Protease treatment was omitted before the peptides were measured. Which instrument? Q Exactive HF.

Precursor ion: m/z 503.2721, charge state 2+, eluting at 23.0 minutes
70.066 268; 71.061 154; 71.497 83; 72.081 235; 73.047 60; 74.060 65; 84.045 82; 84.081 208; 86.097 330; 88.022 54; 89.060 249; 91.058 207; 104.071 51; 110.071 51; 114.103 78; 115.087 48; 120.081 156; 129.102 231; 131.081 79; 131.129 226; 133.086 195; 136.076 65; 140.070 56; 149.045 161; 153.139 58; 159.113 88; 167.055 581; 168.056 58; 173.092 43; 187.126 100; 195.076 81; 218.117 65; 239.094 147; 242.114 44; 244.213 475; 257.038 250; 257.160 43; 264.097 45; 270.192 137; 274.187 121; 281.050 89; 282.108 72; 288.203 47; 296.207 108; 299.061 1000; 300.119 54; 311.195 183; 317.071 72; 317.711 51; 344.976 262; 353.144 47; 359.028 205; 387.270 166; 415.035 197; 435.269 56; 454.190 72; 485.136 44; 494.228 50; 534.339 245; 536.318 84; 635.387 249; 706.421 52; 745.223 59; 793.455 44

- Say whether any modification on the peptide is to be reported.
  Yes, the peptide bears cyclisation to pyroglutamate on the N-terminus.

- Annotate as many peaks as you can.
  V immonium: 72.081
T immonium: 74.060
a1: 84.045
L/I immonium: 86.097
F immonium: 120.081
b2-H2O: 195.076
y2-NH3: 257.160
y2: 274.187
b3-H2O: 282.108
b3: 300.119
b4-H2O: 353.144
y3: 387.270
b5-H2O: 454.190
y4: 534.339
y5: 635.387
y6: 706.421
y7: 793.455

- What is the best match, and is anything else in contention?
  (-17.03)-QTSATFLRV
Confidence: 99%

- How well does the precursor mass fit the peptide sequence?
  The error is +0.5 ppm, given a calculated m/z of 503.2718.

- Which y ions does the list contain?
  y2, y3, y4, y5, y6 and y7.

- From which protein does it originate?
  26S proteasome regulatory subunit 4 (PSMC1, P62191), residues 242 to 250.